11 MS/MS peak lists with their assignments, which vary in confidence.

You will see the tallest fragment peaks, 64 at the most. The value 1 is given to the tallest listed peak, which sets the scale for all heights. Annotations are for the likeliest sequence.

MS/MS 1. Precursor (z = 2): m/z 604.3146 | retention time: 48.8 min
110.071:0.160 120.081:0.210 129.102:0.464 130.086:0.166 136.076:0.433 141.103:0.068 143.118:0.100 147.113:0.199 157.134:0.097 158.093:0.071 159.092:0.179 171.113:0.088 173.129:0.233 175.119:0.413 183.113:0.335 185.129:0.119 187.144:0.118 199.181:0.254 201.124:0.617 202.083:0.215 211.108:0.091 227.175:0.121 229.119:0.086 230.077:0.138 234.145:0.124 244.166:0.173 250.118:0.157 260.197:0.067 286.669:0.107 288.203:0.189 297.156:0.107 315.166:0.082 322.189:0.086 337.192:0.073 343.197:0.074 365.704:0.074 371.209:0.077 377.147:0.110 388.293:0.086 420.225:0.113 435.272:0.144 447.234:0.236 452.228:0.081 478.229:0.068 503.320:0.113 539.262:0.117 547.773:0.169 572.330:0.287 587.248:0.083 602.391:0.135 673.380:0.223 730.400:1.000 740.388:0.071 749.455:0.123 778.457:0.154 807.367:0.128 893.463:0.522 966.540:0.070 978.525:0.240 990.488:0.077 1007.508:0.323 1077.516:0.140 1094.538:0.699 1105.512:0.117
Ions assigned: y1 at 175.119; y2 at 288.203; y3 at 435.272; y4 at 572.330; y5 at 673.380; y5^2 at 337.192; y6 at 730.400; y6^2 at 365.704; y7 at 893.463; y7^2 at 447.234; y8 at 1007.508; y9 at 1094.538; y9^2 at 547.773; b2 at 201.124; b3 at 315.166; b4 at 478.229; y1-NH3 at 158.093; y8-NH3 at 990.488; y9-NH3 at 1077.516; y9-NH3^2 at 539.262; b2-H2O at 183.113; b3-H2O at 297.156; a2 at 173.129; internal-SN at 202.083; Imm-H at 110.071; Imm-F at 120.081; Imm-Y at 136.076
Plausible peptides:
1. ISNYGTHFIR: 99%

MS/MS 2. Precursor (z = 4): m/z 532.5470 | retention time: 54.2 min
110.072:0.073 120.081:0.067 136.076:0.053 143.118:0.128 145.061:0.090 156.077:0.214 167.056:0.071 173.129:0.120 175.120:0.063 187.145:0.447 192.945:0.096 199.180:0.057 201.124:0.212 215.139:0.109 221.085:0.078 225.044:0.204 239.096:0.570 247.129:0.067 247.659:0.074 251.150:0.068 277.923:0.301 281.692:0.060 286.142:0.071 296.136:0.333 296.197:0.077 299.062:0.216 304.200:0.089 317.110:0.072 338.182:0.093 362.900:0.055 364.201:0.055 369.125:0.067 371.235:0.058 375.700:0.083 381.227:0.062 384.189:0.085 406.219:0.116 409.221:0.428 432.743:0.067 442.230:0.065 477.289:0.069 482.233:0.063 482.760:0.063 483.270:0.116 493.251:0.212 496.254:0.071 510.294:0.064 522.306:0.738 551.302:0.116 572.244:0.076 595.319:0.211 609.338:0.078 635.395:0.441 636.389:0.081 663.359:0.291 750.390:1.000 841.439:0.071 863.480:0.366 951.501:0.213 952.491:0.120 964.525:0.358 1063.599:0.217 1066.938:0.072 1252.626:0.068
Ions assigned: y1 at 156.077; y3 at 406.219; y3^3 at 136.076; y4 at 493.251; y4^2 at 247.129; y6 at 663.359; y7 at 750.390; y7^2 at 375.700; y8 at 863.480; y9 at 964.525; y9^2 at 482.760; y10 at 1063.599; b3 at 296.136; b4 at 409.221; b5 at 522.306; b6 at 635.395; b10 at 951.501; y2-H2O at 251.150; a4 at 381.227; internal-SG at 145.061; internal-IS-CO at 173.129; internal-TL-CO at 187.145; internal-IS at 201.124; internal-TL at 215.139; internal-DGL at 286.142; internal-SGDG at 317.110; internal-SHI at 338.182; Imm-H at 110.072
Plausible peptides:
1. ASHILISGDGLVTLSGLSHLH: 99%

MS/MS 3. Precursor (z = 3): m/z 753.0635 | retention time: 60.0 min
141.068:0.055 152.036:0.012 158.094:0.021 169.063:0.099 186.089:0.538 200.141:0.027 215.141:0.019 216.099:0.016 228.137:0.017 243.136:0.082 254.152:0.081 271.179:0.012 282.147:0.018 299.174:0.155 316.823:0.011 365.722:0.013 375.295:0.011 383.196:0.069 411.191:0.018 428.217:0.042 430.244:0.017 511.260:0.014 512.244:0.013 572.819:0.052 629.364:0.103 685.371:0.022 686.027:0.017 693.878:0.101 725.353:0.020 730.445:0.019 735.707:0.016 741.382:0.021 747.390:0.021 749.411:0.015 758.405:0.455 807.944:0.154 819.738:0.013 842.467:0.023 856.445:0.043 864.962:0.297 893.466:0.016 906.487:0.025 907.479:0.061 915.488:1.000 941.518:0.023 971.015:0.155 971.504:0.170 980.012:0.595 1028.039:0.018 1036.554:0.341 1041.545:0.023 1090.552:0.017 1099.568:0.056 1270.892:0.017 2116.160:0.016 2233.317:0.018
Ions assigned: y7 at 730.445; y7^2 at 365.722; y8^2 at 430.244; y10^2 at 572.819; y11^2 at 629.364; y12^2 at 693.878; y13^2 at 758.405; y14^2 at 807.944; y15^2 at 864.962; y16^2 at 915.488; y17^2 at 980.012; y18^2 at 1036.554; b2 at 186.089; b3 at 299.174; b4 at 428.217; y8-NH3 at 842.467; y9-NH3 at 941.518; y12-NH3^2 at 685.371; y13-H2O^2 at 749.411; y15-NH3^2 at 856.445; y16-H2O^2 at 906.487; y17-H2O^2 at 971.015; y17-NH3^2 at 971.504; y18-NH3^2 at 1028.039; b2-NH3 at 169.063; b3-NH3 at 282.147; b4-NH3 at 411.191; b5-H2O at 511.260; b5-NH3 at 512.244; b7-NH3 at 725.353; a2 at 158.094; a3 at 271.179; p-NH3^3 at 747.390; internal-NL-CO at 200.141; internal-LE-CO at 215.141; internal-TN at 216.099; internal-NL at 228.137; internal-LE at 243.136
Plausible peptides:
1. ANLETNVEELWVEVGGRVSR: 99%

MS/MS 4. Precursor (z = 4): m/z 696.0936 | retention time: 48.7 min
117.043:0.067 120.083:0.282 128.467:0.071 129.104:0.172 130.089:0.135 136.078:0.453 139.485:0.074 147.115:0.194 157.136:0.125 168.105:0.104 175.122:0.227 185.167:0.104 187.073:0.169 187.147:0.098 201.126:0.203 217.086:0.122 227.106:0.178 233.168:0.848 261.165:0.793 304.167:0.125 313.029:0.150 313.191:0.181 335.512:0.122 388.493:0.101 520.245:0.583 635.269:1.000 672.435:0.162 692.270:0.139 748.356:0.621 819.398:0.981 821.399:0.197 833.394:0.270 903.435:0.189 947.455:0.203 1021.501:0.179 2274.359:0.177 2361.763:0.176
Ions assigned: y1 at 175.122; y2 at 304.167; y4 at 520.245; y5 at 635.269; y6 at 748.356; y7 at 819.398; y8 at 947.455; a1 at 129.104; internal-DT at 217.086; internal-PE at 227.106; internal-IF-CO at 233.168; internal-IF at 261.165; internal-QAL at 313.191; Imm-F at 120.083; Imm-Y at 136.078
Plausible peptides:
1. [+43.0058]-LIC[+57.0215]ERIFYPEIEEVQALDDTER: 90%

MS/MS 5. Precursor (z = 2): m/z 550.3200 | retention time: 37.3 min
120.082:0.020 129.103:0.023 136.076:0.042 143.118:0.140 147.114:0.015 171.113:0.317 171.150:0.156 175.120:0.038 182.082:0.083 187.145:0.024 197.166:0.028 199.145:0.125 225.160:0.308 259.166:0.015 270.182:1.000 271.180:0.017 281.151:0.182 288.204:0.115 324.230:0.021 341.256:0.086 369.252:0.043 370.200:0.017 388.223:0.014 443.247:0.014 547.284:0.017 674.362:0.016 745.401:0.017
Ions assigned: y1 at 175.120; y2 at 288.204; y2-NH3 at 271.180
Plausible peptides:
1. [+42.0106]-RRAEEKLR: 70%

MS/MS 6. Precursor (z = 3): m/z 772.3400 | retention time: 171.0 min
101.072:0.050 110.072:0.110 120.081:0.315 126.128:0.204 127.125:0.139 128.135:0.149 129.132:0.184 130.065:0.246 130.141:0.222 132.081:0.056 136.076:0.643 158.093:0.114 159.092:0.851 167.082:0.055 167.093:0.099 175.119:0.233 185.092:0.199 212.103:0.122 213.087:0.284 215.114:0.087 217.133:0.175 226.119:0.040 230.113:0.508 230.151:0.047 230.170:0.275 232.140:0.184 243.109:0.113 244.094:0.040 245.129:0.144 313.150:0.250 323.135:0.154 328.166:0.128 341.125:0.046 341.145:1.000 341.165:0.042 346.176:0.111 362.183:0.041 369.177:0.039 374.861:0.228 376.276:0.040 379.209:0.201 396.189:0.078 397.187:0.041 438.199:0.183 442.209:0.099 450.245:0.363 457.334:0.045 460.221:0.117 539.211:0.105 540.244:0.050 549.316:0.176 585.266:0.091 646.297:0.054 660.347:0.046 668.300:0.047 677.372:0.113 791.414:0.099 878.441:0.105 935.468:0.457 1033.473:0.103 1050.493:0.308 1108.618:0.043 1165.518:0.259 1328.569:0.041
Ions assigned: y1 at 175.119; y2 at 232.140; y3 at 379.209; y4 at 450.245; y5 at 549.316; y6 at 677.372; y7 at 791.414; y8 at 878.441; y9 at 935.468; y1-NH3 at 158.093; y2-NH3 at 215.114; y3-NH3 at 362.183; y6-NH3 at 660.347; internal-PFT-H2O at 328.166; internal-PFT at 346.176; internal-PFTN at 460.221; internal-PFTNW at 646.297; Imm-Q at 101.072; Imm-F at 120.081; Imm-Y at 136.076; Imm-W at 159.092
Plausible peptides:
1. [+42.0106]-DGQPFTNWYDNGSNQVAFGR: 85%

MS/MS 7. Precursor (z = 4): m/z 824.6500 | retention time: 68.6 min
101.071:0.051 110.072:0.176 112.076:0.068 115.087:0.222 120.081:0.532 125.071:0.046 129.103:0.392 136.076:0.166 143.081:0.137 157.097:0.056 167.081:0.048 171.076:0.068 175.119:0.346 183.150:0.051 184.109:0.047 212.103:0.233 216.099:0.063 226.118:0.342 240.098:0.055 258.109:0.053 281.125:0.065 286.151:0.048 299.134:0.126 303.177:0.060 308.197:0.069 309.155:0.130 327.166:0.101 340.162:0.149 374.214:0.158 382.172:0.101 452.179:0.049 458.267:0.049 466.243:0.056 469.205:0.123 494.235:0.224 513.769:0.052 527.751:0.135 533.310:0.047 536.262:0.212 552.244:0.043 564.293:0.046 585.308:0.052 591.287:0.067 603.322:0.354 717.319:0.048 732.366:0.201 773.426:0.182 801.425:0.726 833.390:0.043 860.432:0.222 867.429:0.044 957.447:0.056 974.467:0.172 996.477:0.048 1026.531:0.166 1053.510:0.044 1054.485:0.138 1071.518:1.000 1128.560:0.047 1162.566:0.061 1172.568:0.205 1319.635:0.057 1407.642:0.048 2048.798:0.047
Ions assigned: y1 at 175.119; y2 at 303.177; y3 at 374.214; y5 at 603.322; y6 at 732.366; y8 at 974.467; y9 at 1071.518; y9^2 at 536.262; y10 at 1172.568; y11 at 1319.635; b2 at 143.081; b5 at 494.235; b6 at 591.287; b8 at 801.425; b10 at 1026.531; b10^2 at 513.769; b11^2 at 564.293; y2-NH3 at 286.151; y5-H2O at 585.308; y8-NH3 at 957.447; y9-H2O at 1053.510; y9-NH3 at 1054.485; y9-NH3^2 at 527.751; b2-H2O at 125.071; a2 at 115.087; a5 at 466.243; a8 at 773.426; internal-PN-CO at 184.109; internal-PN at 212.103; internal-NT at 216.099; internal-PQ at 226.118; internal-QE-H2O at 240.098; internal-QE at 258.109; internal-PSN-H2O at 281.125; internal-PSN at 299.134; internal-PPL at 308.197; internal-PQT-H2O at 309.155; internal-PQT at 327.166; internal-PNQ at 340.162; internal-PNQE at 469.205; internal-PPLPQ at 533.310; Imm-Q at 101.071; Imm-H at 110.072; Imm-F at 120.081
Plausible peptides:
1. AAVDHPPLPQTSSSTPSNTSFTPNQETQAQR as its M+1 isotope: 85%

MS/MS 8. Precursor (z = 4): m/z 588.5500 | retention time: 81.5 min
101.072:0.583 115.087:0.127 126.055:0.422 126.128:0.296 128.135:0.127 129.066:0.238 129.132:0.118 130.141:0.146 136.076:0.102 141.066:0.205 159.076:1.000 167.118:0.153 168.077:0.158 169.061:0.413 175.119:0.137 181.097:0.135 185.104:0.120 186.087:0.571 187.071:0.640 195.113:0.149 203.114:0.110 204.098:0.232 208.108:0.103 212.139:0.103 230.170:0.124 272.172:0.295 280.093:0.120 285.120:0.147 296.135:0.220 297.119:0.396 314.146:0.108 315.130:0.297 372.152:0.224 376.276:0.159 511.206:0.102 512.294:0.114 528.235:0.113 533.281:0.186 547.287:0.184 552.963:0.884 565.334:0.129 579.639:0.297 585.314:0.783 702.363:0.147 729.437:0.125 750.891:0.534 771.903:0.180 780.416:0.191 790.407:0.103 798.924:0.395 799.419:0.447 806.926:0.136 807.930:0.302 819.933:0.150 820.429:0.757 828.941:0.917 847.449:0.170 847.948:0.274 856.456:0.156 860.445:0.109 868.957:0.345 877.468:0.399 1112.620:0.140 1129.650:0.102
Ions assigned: y1 at 175.119; y2 at 272.172; y6 at 729.437; y10 at 1129.650; y13^2 at 780.416; y14^2 at 828.941; y14^3 at 552.963; y15^2 at 877.468; y15^3 at 585.314; b2 at 187.071; b3 at 315.130; b4 at 372.152; y4-NH3 at 512.294; y10-NH3 at 1112.620; y13-NH3^2 at 771.903; y14-H2O^2 at 819.933; y14-NH3^2 at 820.429; y15-NH3^2 at 868.957; b2-H2O at 169.061; b3-H2O at 297.119; a2 at 159.076; internal-PP-CO at 167.118; internal-QG at 186.087; internal-PP at 195.113; internal-QGQ at 314.146; internal-PC[+57.0215]NR at 528.235; Imm-Q at 101.072
Plausible peptides:
1. DAQGQPPPC[+57.0215]NRPGFVTVTRPR as its M+1 isotope: 85%
2. DAQGQ[+0.9840]PPPC[+57.0215]NRPGFVTVTRPR: 5%
A deamidated peptide is hard to tell from a heavier isotope of the unmodified one.

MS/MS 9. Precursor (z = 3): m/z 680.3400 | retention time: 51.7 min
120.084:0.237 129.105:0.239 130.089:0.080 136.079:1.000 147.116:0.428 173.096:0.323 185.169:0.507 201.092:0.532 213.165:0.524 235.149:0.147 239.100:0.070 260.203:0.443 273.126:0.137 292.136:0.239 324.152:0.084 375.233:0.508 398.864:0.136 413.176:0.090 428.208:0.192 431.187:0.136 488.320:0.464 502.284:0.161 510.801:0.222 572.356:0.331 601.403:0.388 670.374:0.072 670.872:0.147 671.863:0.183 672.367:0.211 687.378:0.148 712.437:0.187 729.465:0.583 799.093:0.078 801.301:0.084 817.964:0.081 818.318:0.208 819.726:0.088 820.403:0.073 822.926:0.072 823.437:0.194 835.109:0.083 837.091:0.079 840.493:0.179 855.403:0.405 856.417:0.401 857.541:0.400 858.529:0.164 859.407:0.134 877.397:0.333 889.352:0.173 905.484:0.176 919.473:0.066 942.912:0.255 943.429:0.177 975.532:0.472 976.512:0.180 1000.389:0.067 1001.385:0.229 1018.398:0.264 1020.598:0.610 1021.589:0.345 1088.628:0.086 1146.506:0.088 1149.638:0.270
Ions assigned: y5 at 601.403; y6 at 729.465; y7 at 857.541; y8 at 1020.598; y8^2 at 510.801; y9 at 1149.638; y6-NH3 at 712.437; y8-NH3^2 at 502.284; b7-H2O at 801.301; b9-H2O at 1001.385
Plausible peptides:
1. GETKC[+57.0215]QN[+0.9840]AEYKQLLDIK: 35%
2. GETKC[+57.0215]Q[+0.9840]NAEYKQLLDIK: 30%
3. GETKC[+57.0215]QNAEYKQLLDIK as its M+1 isotope: 20%

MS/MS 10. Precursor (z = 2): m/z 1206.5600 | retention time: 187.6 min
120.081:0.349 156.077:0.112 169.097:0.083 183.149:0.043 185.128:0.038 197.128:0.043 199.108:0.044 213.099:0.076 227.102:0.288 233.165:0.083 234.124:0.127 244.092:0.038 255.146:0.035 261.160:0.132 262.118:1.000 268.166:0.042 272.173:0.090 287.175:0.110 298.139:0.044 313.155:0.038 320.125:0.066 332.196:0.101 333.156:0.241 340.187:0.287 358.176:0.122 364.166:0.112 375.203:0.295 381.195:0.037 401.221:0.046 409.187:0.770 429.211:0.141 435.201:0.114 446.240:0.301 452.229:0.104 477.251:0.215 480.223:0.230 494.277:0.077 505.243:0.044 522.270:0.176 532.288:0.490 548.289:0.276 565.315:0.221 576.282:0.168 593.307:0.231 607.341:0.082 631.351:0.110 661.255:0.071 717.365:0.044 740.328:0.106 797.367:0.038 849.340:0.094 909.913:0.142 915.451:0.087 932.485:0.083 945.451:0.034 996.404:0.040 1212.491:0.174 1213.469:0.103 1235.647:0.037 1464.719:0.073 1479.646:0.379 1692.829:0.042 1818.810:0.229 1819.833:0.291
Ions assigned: y1 at 156.077; y2 at 213.099; y6 at 661.255; y8 at 849.340; y9 at 996.404; y11 at 1212.491; y14 at 1479.646; y14^2 at 740.328; y17 at 1818.810; y17^2 at 909.913; y18^2 at 945.451; b2 at 262.118; b3 at 409.187; b4 at 522.270; b5 at 593.307; b8 at 932.485; b4-NH3 at 505.243; b5-NH3 at 576.282; b8-NH3 at 915.451; a2 at 234.124; a3 at 381.195; a4 at 494.277; a5 at 565.315; internal-AP at 169.097; internal-LA at 185.128; internal-PE-CO at 199.108; internal-PE at 227.102; internal-FL-CO at 233.165; internal-FL at 261.160; internal-PAV at 268.166; internal-APE at 298.139; internal-FLA at 332.196; internal-PEL at 340.187; internal-NFL at 375.203; internal-NFLA at 446.240; internal-PELPAV at 607.341; Imm-F at 120.081
Plausible peptides:
1. FNFLAPELPAVSEFSTSETMGH as its M+1 isotope: 90%

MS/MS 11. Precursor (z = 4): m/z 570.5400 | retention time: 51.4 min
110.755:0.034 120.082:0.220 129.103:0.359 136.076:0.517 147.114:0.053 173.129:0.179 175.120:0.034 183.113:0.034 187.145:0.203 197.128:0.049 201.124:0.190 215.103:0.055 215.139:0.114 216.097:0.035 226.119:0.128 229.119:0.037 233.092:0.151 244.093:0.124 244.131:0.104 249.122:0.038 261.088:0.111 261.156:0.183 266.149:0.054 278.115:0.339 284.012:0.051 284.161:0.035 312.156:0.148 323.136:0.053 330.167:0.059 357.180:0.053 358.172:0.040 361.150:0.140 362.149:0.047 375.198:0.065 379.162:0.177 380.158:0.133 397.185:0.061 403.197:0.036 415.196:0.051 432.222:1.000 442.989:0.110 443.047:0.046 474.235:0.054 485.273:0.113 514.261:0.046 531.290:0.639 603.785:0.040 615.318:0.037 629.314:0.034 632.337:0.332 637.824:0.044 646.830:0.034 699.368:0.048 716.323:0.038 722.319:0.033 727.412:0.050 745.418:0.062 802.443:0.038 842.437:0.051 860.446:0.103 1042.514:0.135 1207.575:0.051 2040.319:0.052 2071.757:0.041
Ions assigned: y1 at 147.114; y2 at 261.156; y3 at 375.198; y4 at 432.222; y5 at 531.290; y5^2 at 266.149; y6 at 632.337; y7 at 745.418; y8 at 860.446; b2 at 278.115; b3 at 379.162; b10^2 at 603.785; y1-H2O at 129.103; y2-NH3 at 244.131; y3-NH3 at 358.172; y4-NH3 at 415.196; y5-NH3 at 514.261; y6-NH3 at 615.318; y7-H2O at 727.412; y8-H2O at 842.437; b2-NH3 at 261.088; b3-H2O at 361.150; b4-H2O at 474.235; internal-TV-CO at 173.129; internal-TV-H2O at 183.113; internal-TI-CO at 187.145; internal-TI-H2O at 197.128; internal-TV at 201.124; internal-VD at 215.103; internal-TI at 215.139; internal-NT at 216.097; internal-ID at 229.119; internal-DQ at 244.093; internal-TID-H2O at 312.156; internal-TID at 330.167; internal-DQI at 357.180; internal-LKDQ at 485.273; Imm-Y at 136.076
Plausible peptides:
1. YNTIDDLKDQIVDLTVGNNK as its M+1 isotope: 45%
2. YNTIDDLKDQ[+0.9840]IVDLTVGNNK: 45%
A deamidated peptide is hard to tell from a heavier isotope of the unmodified one.

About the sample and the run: The sample originates from Homo sapiens. Fragmentation mode: HCD.